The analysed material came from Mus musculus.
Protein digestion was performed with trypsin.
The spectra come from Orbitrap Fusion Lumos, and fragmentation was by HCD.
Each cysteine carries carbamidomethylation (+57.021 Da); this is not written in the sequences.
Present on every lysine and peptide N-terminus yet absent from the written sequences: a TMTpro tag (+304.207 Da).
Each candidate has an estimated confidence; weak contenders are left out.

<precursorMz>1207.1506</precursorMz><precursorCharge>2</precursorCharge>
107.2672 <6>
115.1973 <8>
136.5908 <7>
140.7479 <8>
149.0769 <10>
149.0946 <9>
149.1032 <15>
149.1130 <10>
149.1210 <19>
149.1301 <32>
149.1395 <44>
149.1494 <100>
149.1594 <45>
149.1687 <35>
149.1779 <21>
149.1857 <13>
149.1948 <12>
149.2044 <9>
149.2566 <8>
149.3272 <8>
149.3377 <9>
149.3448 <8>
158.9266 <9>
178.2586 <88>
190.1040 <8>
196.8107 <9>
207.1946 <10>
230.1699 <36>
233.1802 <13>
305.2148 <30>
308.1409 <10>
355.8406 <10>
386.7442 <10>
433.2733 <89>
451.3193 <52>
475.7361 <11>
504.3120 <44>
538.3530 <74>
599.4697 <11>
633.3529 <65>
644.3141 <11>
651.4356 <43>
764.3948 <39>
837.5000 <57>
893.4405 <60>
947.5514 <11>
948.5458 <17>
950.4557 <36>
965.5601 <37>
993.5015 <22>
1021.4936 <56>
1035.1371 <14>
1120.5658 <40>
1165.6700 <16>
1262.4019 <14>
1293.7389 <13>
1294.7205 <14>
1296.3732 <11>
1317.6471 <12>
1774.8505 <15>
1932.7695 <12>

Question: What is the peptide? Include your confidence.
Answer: {"QAEMEGAVQSIQGELSK": "99%"}

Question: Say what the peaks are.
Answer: 305.2148 -> tag ion; 433.2733 -> b_1; 451.3193 -> y_1; 504.3120 -> b_2; 538.3530 -> y_2; 633.3529 -> b_3; 651.4356 -> y_3; 764.3948 -> b_4; 837.5000 -> y_5; 893.4405 -> b_5; 947.5514 -> y_6-H2O; 950.4557 -> b_6; 965.5601 -> y_6; 993.5015 -> a_7; 1021.4936 -> b_7; 1120.5658 -> b_8; 1165.6700 -> y_8; 1293.7389 -> y_9; 1317.6471 -> b_10-H2O

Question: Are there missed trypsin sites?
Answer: There are none.

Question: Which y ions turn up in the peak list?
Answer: y1, y2, y3, y5, y6, y8 and y9.